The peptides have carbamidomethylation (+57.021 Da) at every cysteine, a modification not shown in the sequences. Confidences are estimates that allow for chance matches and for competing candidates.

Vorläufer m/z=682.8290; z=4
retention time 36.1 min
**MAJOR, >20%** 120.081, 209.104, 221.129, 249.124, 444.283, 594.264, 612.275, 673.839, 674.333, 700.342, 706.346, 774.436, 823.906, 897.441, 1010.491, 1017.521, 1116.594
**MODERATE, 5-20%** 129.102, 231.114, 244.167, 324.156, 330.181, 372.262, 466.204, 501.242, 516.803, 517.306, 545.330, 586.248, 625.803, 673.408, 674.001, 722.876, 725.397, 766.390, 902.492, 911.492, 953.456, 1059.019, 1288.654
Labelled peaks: y2 = 244.167, y3 = 372.262, y6 = 725.397, y8 = 911.492, y11 = 1288.654, y13 2+ = 722.876, y14 2+ = 766.390, y15 2+ = 823.906, y16 2+ = 897.441, y18 2+ = 1010.491, y18 3+ = 674.001, y19 2+ = 1059.019, y19 3+ = 706.346, b2 = 209.104, b6 = 612.275, y1-H2O = 129.102, y17-NH3 2+ = 953.456, b5-H2O = 466.204, b6-H2O = 594.264, internal-PPE = 324.156, internal-PPEFD = 586.248, imm(F) = 120.081
Peptide: AHSSTQPPEFDSGVETFSVHTDKPK
Posterior probability: 0.99
Molecular formula: C119H178N32O42
Monoisotopic mass: 2727.2776 Da
Bonds covered: 12 of 24
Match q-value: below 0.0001
Protein: Tight junction protein 1 (Tjp1, P39447)
Species: Mus musculus
Precursor neutral mass: 2727.287 Da
Residues whose order the peaks leave open: A1-H2, S3-Q6, P8-E9, G13-V14, E15-F17, S18-V19, H20-D22, P24-K25
Likely also present: FTVDQTQTPSLK (2+), giving b2 = 249.124, y4 = 444.283, y5 = 545.330, y7 = 774.436, y8 = 902.492, y9 = 1017.521, y10 = 1116.594

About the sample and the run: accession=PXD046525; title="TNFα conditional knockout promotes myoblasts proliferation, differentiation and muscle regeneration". Sample species: Mus musculus. The sample: material: primary myoblasts; genotype: floxed control (Tnf flox); time: 2 days differentiation; extract: nuclear protein fraction. Peptides were generated by digestion with trypsin. Mass spectrometer: Orbitrap Exploris 480. Fragmentation method: HCD.